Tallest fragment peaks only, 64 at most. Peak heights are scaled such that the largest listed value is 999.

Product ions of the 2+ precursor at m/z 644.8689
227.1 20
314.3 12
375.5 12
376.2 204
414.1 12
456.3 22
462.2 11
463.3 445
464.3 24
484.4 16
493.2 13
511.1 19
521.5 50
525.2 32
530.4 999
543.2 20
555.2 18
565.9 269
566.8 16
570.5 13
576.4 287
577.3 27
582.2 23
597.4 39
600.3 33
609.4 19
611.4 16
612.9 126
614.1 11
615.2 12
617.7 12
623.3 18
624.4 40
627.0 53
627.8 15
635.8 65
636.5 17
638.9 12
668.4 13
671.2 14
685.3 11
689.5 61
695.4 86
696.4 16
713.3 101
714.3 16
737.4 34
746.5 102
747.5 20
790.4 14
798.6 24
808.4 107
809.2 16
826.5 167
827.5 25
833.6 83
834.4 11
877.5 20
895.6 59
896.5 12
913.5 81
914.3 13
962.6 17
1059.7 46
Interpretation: ASAPESGLLSK[+229.1629]
Chance of being right: 99%
Next best: none in contention
Monoisotopic mass: 1287.7237 Da | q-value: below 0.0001 | Protein: Isochorismatase domain-containing protein 1 (ISOC1, Q96CN7) | Protein positions: 287-297 | Taxon: Homo sapiens | Precursor neutral mass: 1287.723 Da | Residues the ladder does not order: A1-S2, P4-E5
Assigned peaks: 376.2: y1, 456.3: b5, 463.3: y2, 464.3: y2 isotope, 521.5: y8-H2O(2+), 525.2: b6-H2O, 530.4: y8(2+), 565.9: y9(2+), 576.4: y3, 577.3: y3 isotope, 582.2: b7-H2O, 600.3: b7, 635.8: parent-H2O(2+), 689.5: y4, 695.4: b8-H2O, 696.4: b8-H2O isotope, 713.3: b8, 714.3: b8 isotope, 746.5: y5, 747.5: y5 isotope, 808.4: b9-H2O, 809.2: b9-H2O isotope, 826.5: b9, 827.5: b9 isotope, 833.6: y6, 834.4: y6 isotope, 895.6: b10-H2O, 896.5: b10-H2O isotope, 913.5: b10, 914.3: b10 isotope, 1059.7: y8

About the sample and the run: The specimen is from Homo sapiens. The sample: strain: SH-SY5Y; material: cell lysate; extract: streptavidin enrichment of probe-labelled proteins. Protease for the digest: trypsin. Run on Orbitrap Fusion Lumos, fragmented with CID. Expect fragment mass errors of up to 0.5 m/z.